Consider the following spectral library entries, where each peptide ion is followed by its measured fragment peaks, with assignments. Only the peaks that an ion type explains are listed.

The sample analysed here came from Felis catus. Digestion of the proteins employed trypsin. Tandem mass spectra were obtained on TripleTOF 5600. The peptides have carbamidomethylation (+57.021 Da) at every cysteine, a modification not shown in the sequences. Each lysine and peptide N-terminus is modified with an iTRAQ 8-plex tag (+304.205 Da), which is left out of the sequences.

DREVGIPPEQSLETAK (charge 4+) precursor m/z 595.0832
```text
(324.157 32) [int PPE]
(420.238 14) [b_1]
(451.314 53) [y_1]
(452.214 21) [int PPEQ]
(522.359 20) [y_2]
(623.410 18) [y_3]
(734.427 10) [y_4-H2O]
(752.450 15) [y_4]
(844.444 9) [b_5-NH3]
(861.473 53) [b_5]
(946.557 100) [a_6]
(957.534 7) [b_6-NH3]
(974.553 89) [b_6]
(1071.602 23) [b_7]
(1269.710 6) [a_9]
(1297.707 16) [b_9]
```
Confidence: almost certain, 99%